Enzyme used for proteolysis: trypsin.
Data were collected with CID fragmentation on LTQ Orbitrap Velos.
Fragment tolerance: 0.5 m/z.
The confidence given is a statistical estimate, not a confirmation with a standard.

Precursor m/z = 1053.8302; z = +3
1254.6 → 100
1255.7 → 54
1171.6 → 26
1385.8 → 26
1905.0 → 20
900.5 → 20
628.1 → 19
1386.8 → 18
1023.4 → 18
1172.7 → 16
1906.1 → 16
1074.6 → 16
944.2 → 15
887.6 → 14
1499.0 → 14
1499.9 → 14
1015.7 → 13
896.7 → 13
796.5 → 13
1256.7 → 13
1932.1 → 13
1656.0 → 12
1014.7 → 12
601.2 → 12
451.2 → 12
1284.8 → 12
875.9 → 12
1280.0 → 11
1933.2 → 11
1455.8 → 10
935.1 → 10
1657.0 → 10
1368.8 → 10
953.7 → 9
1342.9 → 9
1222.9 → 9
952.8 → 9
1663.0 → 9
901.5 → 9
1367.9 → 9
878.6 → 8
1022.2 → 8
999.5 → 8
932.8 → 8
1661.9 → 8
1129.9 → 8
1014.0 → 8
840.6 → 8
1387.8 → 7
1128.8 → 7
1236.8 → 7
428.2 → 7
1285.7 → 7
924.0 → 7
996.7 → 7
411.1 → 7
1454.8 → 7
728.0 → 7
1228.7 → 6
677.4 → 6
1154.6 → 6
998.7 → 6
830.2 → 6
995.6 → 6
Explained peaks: 601.2 y5; 900.5 y8 +NAN; 999.5 y9 +V; 1254.6 y12 +PTG; 628.1 y12²⁺; 1367.9 y13 +L; 1454.8 y14 +S; 728.0 y14²⁺; 796.5 b16²⁺; 896.7 b18²⁺ +IS; 1905.0 b19 +L; 952.8 b19²⁺; 1129.9 b23²⁺; 1222.9 b25²⁺ +NA; 1280.0 b26²⁺ +N; 1236.8 y12-H2O; 1228.7 b13-H2O; 887.6 b18-H2O²⁺; 944.2 b19-H2O²⁺; 901.5 y8 M+1; 1255.7 y12 M+1; 1906.1 b19 M+1
Possible identities:
#1 LSSEESSSGSSHAVMDISLPTGVNANPEDLK via the M+1 peak - strong, 85%
Molecular formula: C130H212N36O53S | Precursor neutral mass: 3158.469 Da (M+1 peak) | Residues whose order the peaks leave open: L1-D16, P20-G22, N24-A25, P27-K31